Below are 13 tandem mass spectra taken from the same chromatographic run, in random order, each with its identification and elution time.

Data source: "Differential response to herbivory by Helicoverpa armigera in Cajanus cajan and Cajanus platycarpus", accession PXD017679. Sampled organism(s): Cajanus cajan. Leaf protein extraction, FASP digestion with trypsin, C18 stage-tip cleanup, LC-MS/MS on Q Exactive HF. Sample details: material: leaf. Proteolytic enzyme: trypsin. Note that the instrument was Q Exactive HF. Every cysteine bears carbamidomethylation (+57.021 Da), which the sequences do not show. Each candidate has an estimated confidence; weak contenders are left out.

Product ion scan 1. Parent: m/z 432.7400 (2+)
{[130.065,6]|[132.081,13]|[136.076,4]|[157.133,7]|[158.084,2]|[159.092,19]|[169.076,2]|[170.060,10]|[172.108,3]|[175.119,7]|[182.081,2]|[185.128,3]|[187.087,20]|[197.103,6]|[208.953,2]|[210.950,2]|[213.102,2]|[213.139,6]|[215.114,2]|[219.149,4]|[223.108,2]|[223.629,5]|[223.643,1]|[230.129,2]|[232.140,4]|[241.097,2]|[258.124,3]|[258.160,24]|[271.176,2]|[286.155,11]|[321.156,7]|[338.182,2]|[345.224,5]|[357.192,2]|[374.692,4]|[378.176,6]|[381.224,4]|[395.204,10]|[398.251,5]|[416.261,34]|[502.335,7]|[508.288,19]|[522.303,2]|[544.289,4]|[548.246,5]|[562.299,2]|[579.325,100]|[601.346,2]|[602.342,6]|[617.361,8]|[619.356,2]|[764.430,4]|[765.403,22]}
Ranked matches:
* VWAIGRY (99%)
Assigned peaks: immonium Y = 136.076; internal AI-CO = 157.133; immonium W = 159.092; y1 = 182.081; internal AI = 185.128; internal WA-CO = 230.129; internal WA = 258.124; a2 = 258.160; b2 = 286.155; y2-NH3 = 321.156; y2 = 338.182; b3 = 357.192; y6-NH3^2+ = 374.692; y3-NH3 = 378.176; y3 = 395.204; internal AIGR = 398.251; y4 = 508.288; y5-NH3 = 562.299; y5 = 579.325; y6 = 765.403
Eluted at 67.0 min

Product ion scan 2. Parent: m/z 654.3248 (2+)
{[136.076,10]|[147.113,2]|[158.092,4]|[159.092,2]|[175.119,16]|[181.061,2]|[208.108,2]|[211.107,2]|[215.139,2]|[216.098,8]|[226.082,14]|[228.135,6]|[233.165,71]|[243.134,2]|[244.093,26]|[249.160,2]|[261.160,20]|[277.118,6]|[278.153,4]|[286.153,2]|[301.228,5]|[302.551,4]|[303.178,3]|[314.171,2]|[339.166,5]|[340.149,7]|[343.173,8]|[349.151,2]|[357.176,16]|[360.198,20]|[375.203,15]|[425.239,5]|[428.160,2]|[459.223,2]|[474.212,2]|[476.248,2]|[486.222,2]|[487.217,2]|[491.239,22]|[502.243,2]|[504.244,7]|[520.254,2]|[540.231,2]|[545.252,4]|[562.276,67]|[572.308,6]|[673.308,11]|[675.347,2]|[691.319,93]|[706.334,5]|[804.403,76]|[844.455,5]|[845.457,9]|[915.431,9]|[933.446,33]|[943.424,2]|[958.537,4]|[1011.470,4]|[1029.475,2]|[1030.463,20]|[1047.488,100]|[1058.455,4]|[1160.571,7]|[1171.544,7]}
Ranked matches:
* FLNELEAMGGAR (99%)
Assigned peaks: y1-NH3 = 158.092; y1 = 175.119; internal EL-CO = 215.139; internal NE-CO = 216.098; internal NE-H2O = 226.082; internal LN = 228.135; a2 = 233.165; internal EL = 243.134; internal NE = 244.093; b2 = 261.160; y3-NH3 = 286.153; y3 = 303.178; internal LEA = 314.171; internal LNE-H2O = 339.166; y4-NH3 = 343.173; internal LNE = 357.176; y4 = 360.198; b3 = 375.203; y5-NH3 = 474.212; a4 = 476.248; internal NELE = 486.222; b4-NH3 = 487.217; y5 = 491.239; b4 = 504.244; y6-NH3 = 545.252; y6 = 562.276; y7-H2O = 673.308; y7 = 691.319; y8 = 804.403; y9-H2O = 915.431; y9 = 933.446; y10-H2O = 1029.475; y10-NH3 = 1030.463; y10 = 1047.488; y11 = 1160.571
Eluted at 74.4 min

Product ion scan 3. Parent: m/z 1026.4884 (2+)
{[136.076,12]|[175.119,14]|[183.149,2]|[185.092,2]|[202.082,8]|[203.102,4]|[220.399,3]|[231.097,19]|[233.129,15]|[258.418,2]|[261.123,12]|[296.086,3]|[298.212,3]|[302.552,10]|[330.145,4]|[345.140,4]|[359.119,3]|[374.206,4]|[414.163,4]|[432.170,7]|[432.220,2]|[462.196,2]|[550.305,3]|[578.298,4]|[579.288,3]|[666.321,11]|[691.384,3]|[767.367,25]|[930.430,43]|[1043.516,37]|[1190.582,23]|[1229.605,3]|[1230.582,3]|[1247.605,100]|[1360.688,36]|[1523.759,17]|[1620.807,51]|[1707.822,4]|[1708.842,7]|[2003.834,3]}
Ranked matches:
* TENSPYLGFIYTSFQER (99%)
Assigned peaks: immonium Y = 136.076; y1 = 175.119; internal SP = 185.092; internal NS = 202.082; a2 = 203.102; b2 = 231.097; internal PY-CO = 233.129; internal PY = 261.123; b3 = 345.140; internal PYL = 374.206; b4-H2O = 414.163; b4 = 432.170; y3 = 432.220; internal NSPY = 462.196; internal PYLGF = 578.298; y4 = 579.288; y5 = 666.321; internal PYLGFI = 691.384; y6 = 767.367; y7 = 930.430; y8 = 1043.516; y9 = 1190.582; y10-H2O = 1229.605; y10-NH3 = 1230.582; y10 = 1247.605; y11 = 1360.688; y12 = 1523.759; y13 = 1620.807; y14 = 1707.822
Eluted at 100.9 min

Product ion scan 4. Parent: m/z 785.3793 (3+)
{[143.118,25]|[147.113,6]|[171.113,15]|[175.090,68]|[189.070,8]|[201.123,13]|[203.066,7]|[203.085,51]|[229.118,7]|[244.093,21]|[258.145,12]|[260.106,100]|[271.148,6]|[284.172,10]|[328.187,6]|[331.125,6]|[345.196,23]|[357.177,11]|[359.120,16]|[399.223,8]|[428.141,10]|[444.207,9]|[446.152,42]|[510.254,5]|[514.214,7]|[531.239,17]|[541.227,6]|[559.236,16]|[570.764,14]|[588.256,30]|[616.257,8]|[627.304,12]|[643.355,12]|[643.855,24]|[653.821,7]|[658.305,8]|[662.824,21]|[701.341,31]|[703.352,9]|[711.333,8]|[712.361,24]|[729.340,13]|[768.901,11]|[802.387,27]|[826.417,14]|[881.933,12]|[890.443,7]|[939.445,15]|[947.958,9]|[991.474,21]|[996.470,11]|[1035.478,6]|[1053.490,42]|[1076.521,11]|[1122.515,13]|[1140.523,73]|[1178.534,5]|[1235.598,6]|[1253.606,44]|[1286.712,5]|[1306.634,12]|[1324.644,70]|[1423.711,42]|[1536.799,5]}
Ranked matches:
* AMGLSDQDIVALSGGHTLGSCHK (99%)
Assigned peaks: internal GL-CO = 143.118; y1 = 147.113; internal GL = 171.113; a2 = 175.090; internal MG = 189.070; internal LS = 201.123; internal SD = 203.066; b2 = 203.085; internal DI = 229.118; internal DQ = 244.093; internal GLS = 258.145; b3 = 260.106; y2 = 284.172; internal DIV = 328.187; internal SDQ = 331.125; internal QDI = 357.177; internal DQD = 359.120; internal DIVA = 399.223; y3 = 444.207; internal SDQD = 446.152; y4 = 531.239; y11^2+ = 570.764; y5 = 588.256; y12^2+ = 627.304; y13-H2O^2+ = 653.821; y13^2+ = 662.824; y6 = 701.341; y14-H2O^2+ = 703.352; y14^2+ = 712.361; y15^2+ = 768.901; y7 = 802.387; y16^2+ = 826.417; y17-NH3^2+ = 881.933; y17^2+ = 890.443; y8 = 939.445; y18^2+ = 947.958; y19^2+ = 991.474; y9 = 996.470; y10-H2O = 1035.478; y10 = 1053.490; y21^2+ = 1076.521; y11-H2O = 1122.515; y11 = 1140.523; y12-H2O = 1235.598; y12 = 1253.606; y13-H2O = 1306.634; y13 = 1324.644; y14 = 1423.711; y15 = 1536.799
Eluted at 71.9 min

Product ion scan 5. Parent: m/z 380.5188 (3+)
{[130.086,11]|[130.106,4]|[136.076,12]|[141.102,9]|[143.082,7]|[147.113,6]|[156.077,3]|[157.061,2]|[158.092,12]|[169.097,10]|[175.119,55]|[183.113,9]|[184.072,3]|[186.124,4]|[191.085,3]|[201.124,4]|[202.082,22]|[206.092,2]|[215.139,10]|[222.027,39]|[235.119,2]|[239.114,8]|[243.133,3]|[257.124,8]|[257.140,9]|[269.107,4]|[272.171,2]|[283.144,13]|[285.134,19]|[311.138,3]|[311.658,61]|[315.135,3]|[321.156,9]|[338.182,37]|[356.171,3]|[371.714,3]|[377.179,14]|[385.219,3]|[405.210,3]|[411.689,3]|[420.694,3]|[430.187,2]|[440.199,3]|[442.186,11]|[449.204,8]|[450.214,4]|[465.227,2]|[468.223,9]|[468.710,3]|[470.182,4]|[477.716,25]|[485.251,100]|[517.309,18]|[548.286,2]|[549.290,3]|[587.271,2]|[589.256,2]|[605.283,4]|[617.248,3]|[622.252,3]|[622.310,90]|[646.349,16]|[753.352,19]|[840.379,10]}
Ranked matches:
* GKGGSMHFYR (99%)
Assigned peaks: immonium Y = 136.076; y1-NH3 = 158.092; b2-NH3 = 169.097; y1 = 175.119; internal GGS-H2O = 184.072; b2 = 186.124; internal GGS = 202.082; internal HF-CO = 257.140; internal MH = 269.107; internal FY-CO = 283.144; internal HF = 285.134; internal FY = 311.138; y4^2+ = 311.658; y2-NH3 = 321.156; y2 = 338.182; y5^2+ = 377.179; y6-H2O^2+ = 411.689; y6^2+ = 420.694; y7-H2O^2+ = 440.199; y7^2+ = 449.204; y3-NH3 = 468.223; y8-H2O^2+ = 468.710; y8^2+ = 477.716; y3 = 485.251; y4-NH3 = 605.283; y4 = 622.310; y5 = 753.352; y6 = 840.379
Eluted at 27.1 min

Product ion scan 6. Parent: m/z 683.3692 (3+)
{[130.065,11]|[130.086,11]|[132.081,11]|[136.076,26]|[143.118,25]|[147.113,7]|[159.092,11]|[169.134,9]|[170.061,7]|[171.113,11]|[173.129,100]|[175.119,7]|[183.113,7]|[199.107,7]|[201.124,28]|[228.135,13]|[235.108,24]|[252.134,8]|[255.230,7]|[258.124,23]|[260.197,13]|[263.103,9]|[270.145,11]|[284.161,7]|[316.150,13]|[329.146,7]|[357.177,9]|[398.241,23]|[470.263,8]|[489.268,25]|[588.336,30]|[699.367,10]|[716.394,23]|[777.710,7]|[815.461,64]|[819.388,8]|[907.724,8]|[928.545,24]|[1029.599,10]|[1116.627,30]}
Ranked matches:
* SLDFSPTAISTIVQVNDLK (99%)
Assigned peaks: y1-NH3 = 130.086; y1 = 147.113; internal PT-CO = 171.113; a2 = 173.129; b2-H2O = 183.113; internal PT = 199.107; b2 = 201.124; internal VQ = 228.135; internal FS = 235.108; internal PTA-H2O = 252.134; y2 = 260.197; internal DF = 263.103; internal PTA = 270.145; b3 = 316.150; internal VND = 329.146; internal SPTA = 357.177; internal PTAIS = 470.263; y4 = 489.268; y5 = 588.336; y6-NH3 = 699.367; y6 = 716.394; y7 = 815.461; b8 = 819.388; y8 = 928.545; y9 = 1029.599; y10 = 1116.627
Eluted at 106.5 min

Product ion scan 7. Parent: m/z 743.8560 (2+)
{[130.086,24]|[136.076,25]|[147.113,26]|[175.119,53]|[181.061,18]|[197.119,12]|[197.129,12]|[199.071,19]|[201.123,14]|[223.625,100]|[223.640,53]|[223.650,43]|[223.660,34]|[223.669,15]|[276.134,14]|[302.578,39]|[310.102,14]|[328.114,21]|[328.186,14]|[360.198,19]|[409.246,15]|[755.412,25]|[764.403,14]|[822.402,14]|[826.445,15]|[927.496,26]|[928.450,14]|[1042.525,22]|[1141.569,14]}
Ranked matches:
* ESEVDTAAFQYVK (99%)
Assigned peaks: y1-NH3 = 130.086; immonium Y = 136.076; y1 = 147.113; b2-H2O = 199.071; b3-H2O = 328.114; y3 = 409.246; y6 = 755.412; y7 = 826.445; y8 = 927.496; y9 = 1042.525
Eluted at 66.1 min

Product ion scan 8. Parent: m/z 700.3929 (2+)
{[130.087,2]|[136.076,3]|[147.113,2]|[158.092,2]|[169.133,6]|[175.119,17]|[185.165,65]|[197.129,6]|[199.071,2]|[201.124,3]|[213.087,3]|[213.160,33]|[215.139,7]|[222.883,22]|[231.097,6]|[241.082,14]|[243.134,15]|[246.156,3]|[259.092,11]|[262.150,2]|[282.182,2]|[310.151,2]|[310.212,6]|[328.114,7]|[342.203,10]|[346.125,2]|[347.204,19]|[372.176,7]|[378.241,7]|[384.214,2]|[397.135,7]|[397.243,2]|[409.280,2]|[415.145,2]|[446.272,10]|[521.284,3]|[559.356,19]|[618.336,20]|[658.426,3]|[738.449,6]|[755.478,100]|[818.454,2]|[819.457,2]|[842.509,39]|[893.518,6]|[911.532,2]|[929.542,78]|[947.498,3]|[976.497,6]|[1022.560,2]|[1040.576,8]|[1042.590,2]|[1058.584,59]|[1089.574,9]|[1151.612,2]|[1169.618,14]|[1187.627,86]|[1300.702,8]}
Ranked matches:
* VLEESSPVLVTAR (99%)
Assigned peaks: y1-NH3 = 158.092; internal PV-CO = 169.133; y1 = 175.119; a2 = 185.165; internal PV = 197.129; internal VT = 201.124; b2 = 213.160; internal LE-CO = 215.139; internal EE-CO = 231.097; internal EE-H2O = 241.082; internal LE = 243.134; y2 = 246.156; internal EE = 259.092; internal PVL = 310.212; internal EES-H2O = 328.114; b3 = 342.203; internal EES = 346.125; y3 = 347.204; internal LEE = 372.176; y7^2+ = 378.241; internal SPVL = 397.243; internal PVLV = 409.280; y4 = 446.272; y10-NH3^2+ = 521.284; y5 = 559.356; y6 = 658.426; y7-NH3 = 738.449; y7 = 755.478; y8 = 842.509; y9-H2O = 911.532; y9 = 929.542; y10-H2O = 1040.576; y10 = 1058.584; y11-H2O = 1169.618; y11 = 1187.627; y12 = 1300.702
Eluted at 61.0 min

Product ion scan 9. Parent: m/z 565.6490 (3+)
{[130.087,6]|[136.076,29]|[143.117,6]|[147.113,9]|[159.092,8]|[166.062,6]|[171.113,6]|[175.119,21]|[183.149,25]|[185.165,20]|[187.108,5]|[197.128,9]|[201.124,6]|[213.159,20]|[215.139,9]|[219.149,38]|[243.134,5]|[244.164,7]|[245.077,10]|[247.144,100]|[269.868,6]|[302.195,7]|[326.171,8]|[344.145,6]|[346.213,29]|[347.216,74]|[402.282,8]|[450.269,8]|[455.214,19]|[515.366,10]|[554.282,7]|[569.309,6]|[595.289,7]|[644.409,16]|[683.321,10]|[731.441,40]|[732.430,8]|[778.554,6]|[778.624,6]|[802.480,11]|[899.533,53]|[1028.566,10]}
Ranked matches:
* IPIDEVEPASEIVKR (99%)
Assigned peaks: y1 = 175.119; a2 = 183.149; internal PID = 326.171; internal DEV = 344.145; y3 = 402.282; y8^2+ = 450.269; internal PIDE = 455.214; y4 = 515.366; internal PIDEV = 554.282; y5 = 644.409; internal PIDEVE = 683.321; y6 = 731.441; y7 = 802.480; y8 = 899.533; y9 = 1028.566
Eluted at 66.5 min

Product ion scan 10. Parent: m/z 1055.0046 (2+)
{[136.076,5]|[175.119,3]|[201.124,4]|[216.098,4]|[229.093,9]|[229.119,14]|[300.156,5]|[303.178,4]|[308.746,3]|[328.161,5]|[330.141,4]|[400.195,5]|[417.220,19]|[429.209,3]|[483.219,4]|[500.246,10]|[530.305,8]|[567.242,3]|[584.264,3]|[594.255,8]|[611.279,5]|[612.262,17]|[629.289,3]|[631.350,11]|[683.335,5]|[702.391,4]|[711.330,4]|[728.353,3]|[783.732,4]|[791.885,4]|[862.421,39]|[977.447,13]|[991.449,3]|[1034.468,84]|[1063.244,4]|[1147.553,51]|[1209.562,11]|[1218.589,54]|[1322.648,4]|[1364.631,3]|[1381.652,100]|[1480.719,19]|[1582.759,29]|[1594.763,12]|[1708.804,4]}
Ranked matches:
* VEATNNVYALGDCATINQR (99%)
Assigned peaks: immonium Y = 136.076; y1 = 175.119; a2 = 201.124; internal TN = 216.098; internal NN = 229.093; b2 = 229.119; b3 = 300.156; y2 = 303.178; internal NNV = 328.161; internal TNN = 330.141; y3-NH3 = 400.195; y3 = 417.220; internal TNNV = 429.209; y4 = 530.305; b6-H2O = 611.279; b6-NH3 = 612.262; b6 = 629.289; y5 = 631.350; y6 = 702.391; b7-NH3 = 711.330; b7 = 728.353; y7 = 862.421; y8 = 977.447; y9 = 1034.468; y10 = 1147.553; y11 = 1218.589; y12-NH3 = 1364.631; y12 = 1381.652; y13 = 1480.719; y14 = 1594.763; y15 = 1708.804
Eluted at 62.9 min

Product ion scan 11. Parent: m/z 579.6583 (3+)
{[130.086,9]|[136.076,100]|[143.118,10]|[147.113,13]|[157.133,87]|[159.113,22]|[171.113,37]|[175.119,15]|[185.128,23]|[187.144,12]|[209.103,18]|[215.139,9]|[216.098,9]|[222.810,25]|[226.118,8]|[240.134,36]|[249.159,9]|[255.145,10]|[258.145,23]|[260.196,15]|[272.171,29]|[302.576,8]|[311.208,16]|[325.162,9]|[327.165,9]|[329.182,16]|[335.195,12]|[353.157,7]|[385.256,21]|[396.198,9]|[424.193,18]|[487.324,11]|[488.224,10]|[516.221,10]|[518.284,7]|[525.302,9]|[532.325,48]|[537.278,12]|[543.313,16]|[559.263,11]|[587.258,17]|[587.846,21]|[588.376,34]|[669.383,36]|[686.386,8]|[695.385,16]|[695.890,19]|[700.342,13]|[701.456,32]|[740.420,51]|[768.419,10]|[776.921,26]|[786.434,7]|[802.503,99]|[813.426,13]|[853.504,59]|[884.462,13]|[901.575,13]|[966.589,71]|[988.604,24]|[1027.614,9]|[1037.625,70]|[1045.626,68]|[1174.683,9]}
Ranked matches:
* ALYGGTHALLAHFLPR (99%)
Assigned peaks: immonium Y = 136.076; a2 = 157.133; y1 = 175.119; b2 = 185.128; internal HA = 209.103; internal GGT = 216.098; y2-NH3 = 255.145; y2 = 272.171; y5^2+ = 335.195; internal GGTH = 353.157; y3 = 385.256; y14^3+ = 518.284; y4 = 532.325; y10^2+ = 587.846; y5 = 669.383; y13-H2O^2+ = 686.386; y13^2+ = 695.385; y13^2+ 13C = 695.890; b7 = 700.342; y6 = 740.420; y14^2+ = 776.921; y7 = 853.504; b9 = 884.462; y8 = 966.589; y9 = 1037.625; y10 = 1174.683
Eluted at 82.8 min

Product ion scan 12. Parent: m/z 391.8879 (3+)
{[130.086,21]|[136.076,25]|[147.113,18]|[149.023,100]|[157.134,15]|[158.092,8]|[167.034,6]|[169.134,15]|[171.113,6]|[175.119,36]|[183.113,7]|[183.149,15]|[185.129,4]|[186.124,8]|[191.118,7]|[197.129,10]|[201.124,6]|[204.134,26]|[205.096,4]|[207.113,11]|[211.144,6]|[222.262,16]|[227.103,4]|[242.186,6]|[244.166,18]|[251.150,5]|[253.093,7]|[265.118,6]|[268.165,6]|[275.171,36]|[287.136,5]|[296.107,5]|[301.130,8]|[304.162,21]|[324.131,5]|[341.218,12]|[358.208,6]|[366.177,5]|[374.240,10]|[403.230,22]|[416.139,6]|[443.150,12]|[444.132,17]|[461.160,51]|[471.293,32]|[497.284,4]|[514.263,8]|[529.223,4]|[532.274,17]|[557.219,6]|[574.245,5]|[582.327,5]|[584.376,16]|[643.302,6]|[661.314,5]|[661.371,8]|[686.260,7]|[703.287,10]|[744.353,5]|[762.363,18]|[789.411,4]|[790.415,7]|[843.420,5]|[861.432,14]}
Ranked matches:
* ALKVTEEVER (99%)
Assigned peaks: a2 = 157.134; y1-NH3 = 158.092; y1 = 175.119; b2 = 185.129; y2-NH3 = 287.136; y2 = 304.162; y3 = 403.230; y4-H2O = 514.263; y4 = 532.274; y5-H2O = 643.302; y5 = 661.314; y6-H2O = 744.353; y6 = 762.363; y7-H2O = 843.420; y7 = 861.432
Eluted at 37.6 min

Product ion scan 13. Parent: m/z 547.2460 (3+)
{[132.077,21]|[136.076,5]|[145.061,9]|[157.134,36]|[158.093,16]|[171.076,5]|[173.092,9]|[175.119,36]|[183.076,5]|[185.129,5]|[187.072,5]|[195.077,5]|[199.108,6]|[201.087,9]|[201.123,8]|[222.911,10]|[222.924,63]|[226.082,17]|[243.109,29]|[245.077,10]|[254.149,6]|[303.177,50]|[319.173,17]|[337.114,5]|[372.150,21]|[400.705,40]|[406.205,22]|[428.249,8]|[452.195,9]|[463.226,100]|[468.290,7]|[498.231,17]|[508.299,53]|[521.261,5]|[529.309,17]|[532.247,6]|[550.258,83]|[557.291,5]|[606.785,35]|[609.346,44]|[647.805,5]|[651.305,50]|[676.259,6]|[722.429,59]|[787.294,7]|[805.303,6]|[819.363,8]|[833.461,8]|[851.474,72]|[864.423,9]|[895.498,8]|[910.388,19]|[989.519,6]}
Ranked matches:
* AIKDEMDGETSGSSGR (99%)
Assigned peaks: a2 = 157.134; y1-NH3 = 158.093; y1 = 175.119; b2 = 185.129; y3 = 319.173; y4 = 406.205; b4 = 428.249; y5 = 463.226; y6-H2O = 532.247; y6 = 550.258; b5 = 557.291; y7 = 651.305; y9-H2O = 819.363
Probably mixed in: NQEITPHVR (2+), giving b2 = 243.109; b3 = 372.150; y4 = 508.299; y5 = 609.346; y6 = 722.429; y7 = 851.474
Eluted at 29.1 min